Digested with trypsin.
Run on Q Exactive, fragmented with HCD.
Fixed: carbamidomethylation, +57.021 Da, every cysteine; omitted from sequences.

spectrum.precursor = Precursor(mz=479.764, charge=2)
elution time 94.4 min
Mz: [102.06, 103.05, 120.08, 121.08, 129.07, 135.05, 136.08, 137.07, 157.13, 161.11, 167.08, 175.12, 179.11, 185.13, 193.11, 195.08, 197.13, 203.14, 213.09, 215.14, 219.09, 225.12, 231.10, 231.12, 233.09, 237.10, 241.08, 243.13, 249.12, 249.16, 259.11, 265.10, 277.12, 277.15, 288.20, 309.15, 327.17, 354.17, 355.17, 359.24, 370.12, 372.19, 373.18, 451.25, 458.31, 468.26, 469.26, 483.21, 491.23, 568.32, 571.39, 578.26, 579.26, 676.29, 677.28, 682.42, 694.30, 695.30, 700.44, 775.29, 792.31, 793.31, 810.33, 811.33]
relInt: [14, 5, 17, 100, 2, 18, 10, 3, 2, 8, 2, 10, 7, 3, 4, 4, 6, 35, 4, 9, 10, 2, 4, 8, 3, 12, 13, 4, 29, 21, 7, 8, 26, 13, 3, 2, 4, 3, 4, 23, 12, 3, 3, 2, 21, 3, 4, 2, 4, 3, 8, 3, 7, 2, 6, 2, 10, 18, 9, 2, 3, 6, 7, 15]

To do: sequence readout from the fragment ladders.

The uncharged mass of the precursor at m/z 479.764 (2+) is 957.513 Da.

The y series goes from the C-terminus, and its starting value is water plus a proton (19.018):
y1 175.12: +156.10 = R
y2 288.20: +113.08 = L/I
y3 359.24: +71.04 = A
y4 458.31: +99.07 = V
y5 571.39: +113.08 = L/I
y6 700.44: +129.05 = E
The gap from the last y ion to the whole peptide (MH+) is 258.08, which corresponds to perhaps E + E

That gives <258.08>ELVALR; these steps do not settle the rest. I and L are not distinguished.

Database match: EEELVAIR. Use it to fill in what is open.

258.08 Da is EE, whose residues add up to 258.085.
Total: 957.513 Da calculated, 957.513 Da from the precursor.

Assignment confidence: probable
Peak labels: a1 = 102.06; y1 = 175.12; a2 = 231.10; b2-H2O = 241.08; y2 = 288.20; y3 = 359.24; b3-H2O = 370.12; y4 = 458.31; b4-H2O = 483.21; y5 = 571.39; y6-H2O = 682.42; y6 = 700.44